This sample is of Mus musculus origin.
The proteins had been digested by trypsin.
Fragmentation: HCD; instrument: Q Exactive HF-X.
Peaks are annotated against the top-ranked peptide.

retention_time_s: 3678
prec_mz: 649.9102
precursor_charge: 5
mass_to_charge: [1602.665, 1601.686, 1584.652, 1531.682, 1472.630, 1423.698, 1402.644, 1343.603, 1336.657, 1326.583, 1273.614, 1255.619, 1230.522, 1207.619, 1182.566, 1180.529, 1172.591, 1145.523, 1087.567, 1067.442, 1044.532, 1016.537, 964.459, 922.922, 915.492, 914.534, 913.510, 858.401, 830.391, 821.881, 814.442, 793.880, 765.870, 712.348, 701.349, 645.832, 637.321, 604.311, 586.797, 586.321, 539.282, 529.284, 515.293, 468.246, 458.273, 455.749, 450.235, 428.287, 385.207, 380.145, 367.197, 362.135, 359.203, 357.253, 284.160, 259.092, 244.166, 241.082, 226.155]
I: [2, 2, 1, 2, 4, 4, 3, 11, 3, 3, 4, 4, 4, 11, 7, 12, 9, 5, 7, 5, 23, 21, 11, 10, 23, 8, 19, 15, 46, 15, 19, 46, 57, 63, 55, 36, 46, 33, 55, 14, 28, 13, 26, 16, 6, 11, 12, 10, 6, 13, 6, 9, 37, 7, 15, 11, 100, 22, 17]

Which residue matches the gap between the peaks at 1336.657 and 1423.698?
They sit 87.041 apart, and that matches serine (S) (residue mass 87.032).

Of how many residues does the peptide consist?
The peptide is 27 residues long.

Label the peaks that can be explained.
244.166: y2 +PK
357.253: y3 +L
428.287: y4 +A
913.510: y8
1207.619: y10 +YM
604.311: y10^2
1336.657: y11 +E
1423.698: y12 +S
712.348: y12^2
793.880: y13^2 +Y
858.401: y14^2 +E
922.922: y15^2 +E
455.749: b8^2
529.284: b9^2 +F
1172.591: b10 +D
586.797: b10^2
637.321: b11^2 +T
701.349: b12^2 +Q
765.870: b13^2 +E
830.391: b14^2 +E
226.155: y2-H2O
1255.619: b11-H2O
821.881: b14-NH3^2
241.082: internal-EE-H2O
259.092: internal-EE
362.135: internal-EYS-H2O
380.145: internal-EYS

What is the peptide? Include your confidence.
KGPLGRWDFDTQEEYSEYMNNKEALPK
ID confidence: high, 99%

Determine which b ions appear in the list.
b8, b9, b10, b11, b12, b13 and b14.

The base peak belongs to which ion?
mz=244.166; ion=y2; description=the last 2 residues (PK), charge 1+

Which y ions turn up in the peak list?
y2, y3, y4, y8, y10, y11, y12, y13, y14 and y15.

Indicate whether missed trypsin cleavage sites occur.
The count is 3, after K1, R6 and K22.